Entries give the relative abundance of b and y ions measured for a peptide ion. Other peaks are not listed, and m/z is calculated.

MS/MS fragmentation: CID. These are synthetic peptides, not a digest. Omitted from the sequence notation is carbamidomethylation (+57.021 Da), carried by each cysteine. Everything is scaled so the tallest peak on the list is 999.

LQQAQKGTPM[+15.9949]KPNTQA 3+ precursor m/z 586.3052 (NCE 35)
(242.150 202) "b2" | (370.208 61) "b3" | (428.238 61) "b8^2+" | (441.246 20) "b4" | (451.724 232) "y8^2+"
(502.247 10) "y9^2+" | (530.257 20) "y5" | (550.282 10) "b10^2+" | (569.304 182) "b5" | (614.329 10) "b11^2+"
(658.835 61) "y12^2+" | (694.354 202) "y13^2+" | (719.877 20) "b13^2+" | (758.383 999) "y14^2+" | (770.401 40) "b14^2+"
(805.387 20) "y7" | (834.430 30) "b15^2+" | (855.468 101) "b8" | (902.440 71) "y8"

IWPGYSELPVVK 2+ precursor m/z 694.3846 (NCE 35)
(300.171 140) "b2" | (442.302 40) "y4" | (544.803 999) "y10^2+" | (555.386 10) "y5" | (617.308 20) "b5"
(637.843 30) "y11^2+" | (684.429 10) "y6" | (771.461 30) "y7" | (946.467 40) "b8" | (991.546 10) "y9"
(1088.599 549) "y10" | (1241.656 10) "b11"

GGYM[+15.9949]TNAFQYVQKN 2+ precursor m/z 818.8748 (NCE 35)
(261.156 260) "y2" | (278.114 20) "b3" | (389.214 490) "y3" | (425.149 90) "b4" | (488.283 410) "y4"
(526.197 60) "b5" | (640.240 110) "b6" | (651.346 999) "y5" | (680.322 320) "y11^2+" | (711.277 330) "b7"
(752.848 300) "b13^2+" | (761.853 280) "y12^2+" | (779.405 569) "y6" | (790.364 20) "y13^2+" | (858.345 230) "b8"
(926.473 749) "y7" | (986.404 519) "b9" | (997.510 460) "y8" | (1111.553 280) "y9" | (1149.467 629) "b10"
(1212.601 370) "y10" | (1248.535 969) "b11" | (1359.636 260) "y11" | (1376.594 909) "b12" | (1504.689 20) "b13"

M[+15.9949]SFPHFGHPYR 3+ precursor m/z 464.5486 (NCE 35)
(175.119 10) "y1" | (218.121 50) "y3^2+" | (235.075 120) "b2" | (286.651 20) "y4^2+" | (315.161 20) "y5^2+"
(338.182 70) "y2" | (382.143 170) "b3" | (388.696 80) "y6^2+" | (410.676 20) "b7^2+" | (435.235 170) "y3"
(457.225 150) "y7^2+" | (479.196 40) "b4" | (505.751 999) "y8^2+" | (572.294 20) "y4" | (579.286 390) "y9^2+"
(616.255 30) "b5" | (622.802 130) "y10^2+" | (629.315 60) "y5" | (776.384 30) "y6"

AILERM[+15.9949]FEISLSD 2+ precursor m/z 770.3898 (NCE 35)
(221.077 50) "y2" | (334.161 60) "y3" | (421.193 230) "y4" | (503.755 30) "b8^2+" | (534.277 110) "y5"
(560.297 120) "b9^2+" | (583.356 30) "b5" | (603.813 380) "b10^2+" | (660.355 270) "b11^2+" | (663.320 50) "y6"
(678.329 80) "y11^2+" | (703.871 859) "b12^2+" | (730.392 40) "b6" | (810.388 20) "y7" | (877.460 100) "b7"
(957.423 10) "y8" | (1006.503 260) "b8" | (1113.525 20) "y9" | (1119.587 999) "b9" | (1206.619 230) "b10"
(1242.567 20) "y10" | (1319.703 120) "b11"

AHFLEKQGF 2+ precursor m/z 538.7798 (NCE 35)
(166.086 50) "y1" | (209.103 549) "b2" | (223.108 40) "y2" | (240.134 20) "y4^2+" | (351.166 40) "y3"
(356.172 440) "b3" | (363.700 10) "b6^2+" | (427.730 70) "b7^2+" | (434.732 10) "y7^2+" | (456.240 180) "b8^2+"
(469.256 110) "b4" | (479.261 150) "y4" | (503.261 300) "y8^2+" | (598.298 160) "b5" | (608.304 180) "y5"
(721.388 410) "y6" | (726.393 150) "b6" | (854.452 60) "b7" | (868.456 999) "y7" | (911.473 30) "b8"